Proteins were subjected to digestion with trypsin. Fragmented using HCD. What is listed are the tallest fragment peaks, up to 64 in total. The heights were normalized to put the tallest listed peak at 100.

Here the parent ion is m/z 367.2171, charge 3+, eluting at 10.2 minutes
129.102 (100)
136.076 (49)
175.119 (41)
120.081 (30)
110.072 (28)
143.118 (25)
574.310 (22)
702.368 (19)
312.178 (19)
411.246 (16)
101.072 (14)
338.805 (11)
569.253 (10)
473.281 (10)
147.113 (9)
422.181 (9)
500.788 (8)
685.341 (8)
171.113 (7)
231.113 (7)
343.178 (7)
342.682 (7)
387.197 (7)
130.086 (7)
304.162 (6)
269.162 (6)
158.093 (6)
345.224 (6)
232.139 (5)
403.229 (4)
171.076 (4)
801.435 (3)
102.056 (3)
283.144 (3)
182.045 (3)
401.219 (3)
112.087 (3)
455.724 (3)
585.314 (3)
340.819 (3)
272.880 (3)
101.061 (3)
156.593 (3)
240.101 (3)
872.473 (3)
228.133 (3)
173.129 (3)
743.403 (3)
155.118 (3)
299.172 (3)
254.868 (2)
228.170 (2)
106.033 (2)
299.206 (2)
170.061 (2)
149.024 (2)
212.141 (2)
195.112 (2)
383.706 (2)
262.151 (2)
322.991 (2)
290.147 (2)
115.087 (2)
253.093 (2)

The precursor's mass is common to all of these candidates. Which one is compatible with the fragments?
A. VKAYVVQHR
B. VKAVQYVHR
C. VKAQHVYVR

Option B. The number of matched b and y ions is 9 for A, 12 for B and 7 for C.

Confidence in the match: 99%
Fragment assignments:
101.072 → imm(Q)
110.072 → imm(H)
112.087 → imm(R-17)
136.076 → imm(Y)
143.118 → internal AV-28
156.593 → y2(2+)
158.093 → y1-17
171.113 → internal AV
175.119 → y1
228.133 → internal VQ
228.170 → b2
299.172 → internal AVQ
299.206 → b3
312.178 → y2
343.178 → y5-17(2+)
401.219 → y6(2+)
411.246 → y3
500.788 → y8(2+)
574.310 → y4
685.341 → y5-17
702.368 → y5
801.435 → y6
872.473 → y7